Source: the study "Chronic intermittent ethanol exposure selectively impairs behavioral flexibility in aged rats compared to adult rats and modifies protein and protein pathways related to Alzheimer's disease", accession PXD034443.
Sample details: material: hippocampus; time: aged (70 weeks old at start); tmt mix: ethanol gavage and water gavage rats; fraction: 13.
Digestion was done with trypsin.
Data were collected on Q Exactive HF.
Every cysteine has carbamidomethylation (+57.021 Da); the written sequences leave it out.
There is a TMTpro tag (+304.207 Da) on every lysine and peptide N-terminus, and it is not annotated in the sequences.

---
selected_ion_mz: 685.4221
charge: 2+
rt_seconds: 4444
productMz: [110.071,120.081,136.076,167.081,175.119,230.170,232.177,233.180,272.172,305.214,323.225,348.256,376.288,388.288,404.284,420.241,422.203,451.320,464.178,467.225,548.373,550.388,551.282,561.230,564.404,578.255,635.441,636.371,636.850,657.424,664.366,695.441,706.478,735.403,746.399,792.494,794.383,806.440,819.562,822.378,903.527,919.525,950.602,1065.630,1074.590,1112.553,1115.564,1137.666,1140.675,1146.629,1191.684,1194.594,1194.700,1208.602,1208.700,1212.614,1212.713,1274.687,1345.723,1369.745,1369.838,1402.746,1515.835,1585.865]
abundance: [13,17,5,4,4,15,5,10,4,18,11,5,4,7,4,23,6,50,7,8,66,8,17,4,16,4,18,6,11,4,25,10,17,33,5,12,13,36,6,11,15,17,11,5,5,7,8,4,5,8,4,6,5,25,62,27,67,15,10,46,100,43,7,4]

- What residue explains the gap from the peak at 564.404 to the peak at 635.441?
  Difference 71.037, in line with alanine (A) (residue mass 71.037).

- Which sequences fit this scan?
  DMLAALK - high, 99%

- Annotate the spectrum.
  305.21 is cleaved tag | 420.24 is b1 | 451.32 is y1 | 551.28 is b2 | 564.40 is y2 | 635.44 is y3 | 636.37 is a3 | 664.37 is b3 | 706.48 is y4 | 735.40 is b4 | 806.44 is b5 | 819.56 is y5 | 919.53 is b6 | 950.60 is y6 | 1369.84 is prec